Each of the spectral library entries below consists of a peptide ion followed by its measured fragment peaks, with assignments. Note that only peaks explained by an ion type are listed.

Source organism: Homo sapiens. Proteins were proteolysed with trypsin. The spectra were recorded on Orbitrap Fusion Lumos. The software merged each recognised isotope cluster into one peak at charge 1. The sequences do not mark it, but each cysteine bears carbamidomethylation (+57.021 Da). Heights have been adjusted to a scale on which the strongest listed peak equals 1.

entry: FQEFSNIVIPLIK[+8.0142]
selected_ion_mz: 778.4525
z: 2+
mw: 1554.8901
msms:
  - [120.081, 0.45, "Imm-F"]
  - [137.117, 0.05, "y1-18"]
  - [211.144, 0.09, "internal-IP"]
  - [259.108, 0.16, "b2-17"]
  - [268.211, 0.08, "y2"]
  - [276.134, 0.51, "b2"]
  - [324.228, 0.03, "internal-IPL"]
  - [388.151, 0.06, "b3-17"]
  - [405.177, 0.26, "b3"]
  - [414.236, 0.04, "internal-SNIV"]
  - [478.349, 1.00, "y4"]
  - [552.248, 0.04, "b4"]
  - [591.432, 0.16, "y5"]
  - [639.276, 0.03, "b5"]
  - [690.502, 0.27, "y6"]
  - [695.914, 0.03, "y12-18^2"]
  - [803.587, 0.08, "y7"]
  - [866.406, 0.05, "b7"]
  - [917.628, 0.18, "y8"]
  - [948.455, 0.04, "b8-17"]
  - [965.478, 0.04, "b8"]
  - [1004.659, 0.40, "y9"]
  - [1151.730, 0.40, "y10"]
  - [1262.768, 0.04, "y11-18"]
  - [1280.774, 0.67, "y11"]
Confidence: secure

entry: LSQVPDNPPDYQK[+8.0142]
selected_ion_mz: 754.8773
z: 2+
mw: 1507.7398
msms:
  - [183.113, 0.03, "b2-18"]
  - [200.139, 0.03, "internal-QV-28"]
  - [201.123, 0.02, "b2"]
  - [216.098, 0.01, "internal-SQ"]
  - [228.134, 0.03, "internal-QV"]
  - [311.172, 0.13, "b3-18"]
  - [315.167, 0.02, "internal-SQV"]
  - [327.130, 0.02, "internal-PDN"]
  - [329.182, 0.17, "b3"]
  - [400.256, 0.04, "a4"]
  - [424.184, 0.01, "internal-PDNP"]
  - [428.251, 0.08, "b4"]
  - [636.267, 0.02, "internal-PDNPPD"]
  - [658.328, 0.02, "y5"]
  - [852.397, 0.01, "y7-17"]
  - [869.424, 0.12, "y7"]
  - [984.455, 0.03, "y8"]
  - [1081.505, 1.00, "y9"]
  - [1180.571, 0.08, "y10"]
Confidence: secure